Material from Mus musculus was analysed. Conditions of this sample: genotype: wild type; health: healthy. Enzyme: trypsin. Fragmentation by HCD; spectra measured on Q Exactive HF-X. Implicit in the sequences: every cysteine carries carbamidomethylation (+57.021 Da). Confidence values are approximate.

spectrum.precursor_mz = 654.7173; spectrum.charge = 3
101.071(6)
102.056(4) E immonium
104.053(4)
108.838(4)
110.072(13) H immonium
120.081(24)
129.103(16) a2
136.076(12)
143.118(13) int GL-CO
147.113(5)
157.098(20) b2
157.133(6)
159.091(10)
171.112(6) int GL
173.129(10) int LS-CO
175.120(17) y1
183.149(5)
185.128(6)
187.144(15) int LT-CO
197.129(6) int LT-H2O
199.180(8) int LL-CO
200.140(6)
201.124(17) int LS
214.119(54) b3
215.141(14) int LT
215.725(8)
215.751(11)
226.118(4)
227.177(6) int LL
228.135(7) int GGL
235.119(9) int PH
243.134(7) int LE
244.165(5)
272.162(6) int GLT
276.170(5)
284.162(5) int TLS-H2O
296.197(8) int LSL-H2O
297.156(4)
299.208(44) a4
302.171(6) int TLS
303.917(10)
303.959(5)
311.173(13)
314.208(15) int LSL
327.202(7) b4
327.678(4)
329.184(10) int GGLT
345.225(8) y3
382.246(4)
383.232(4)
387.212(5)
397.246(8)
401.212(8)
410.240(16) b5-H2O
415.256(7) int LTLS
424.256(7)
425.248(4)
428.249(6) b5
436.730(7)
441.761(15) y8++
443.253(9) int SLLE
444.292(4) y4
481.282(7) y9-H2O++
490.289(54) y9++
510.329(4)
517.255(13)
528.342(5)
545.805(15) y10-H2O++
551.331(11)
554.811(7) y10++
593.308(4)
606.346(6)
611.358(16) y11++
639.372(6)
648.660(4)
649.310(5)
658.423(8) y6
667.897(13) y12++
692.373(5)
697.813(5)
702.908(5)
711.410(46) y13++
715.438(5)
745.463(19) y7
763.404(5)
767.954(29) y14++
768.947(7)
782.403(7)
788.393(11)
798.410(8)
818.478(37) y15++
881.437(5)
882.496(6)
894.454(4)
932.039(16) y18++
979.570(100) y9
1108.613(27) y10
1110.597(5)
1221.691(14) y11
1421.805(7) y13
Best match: VGGLTLSLLEPHSTLVAVR (prob. 0.99)
Calculated mass: 1961.1310 Da; Precursor error: -0.5 ppm; Bonds covered: 16 of 18; Neutral mass: 1961.130 Da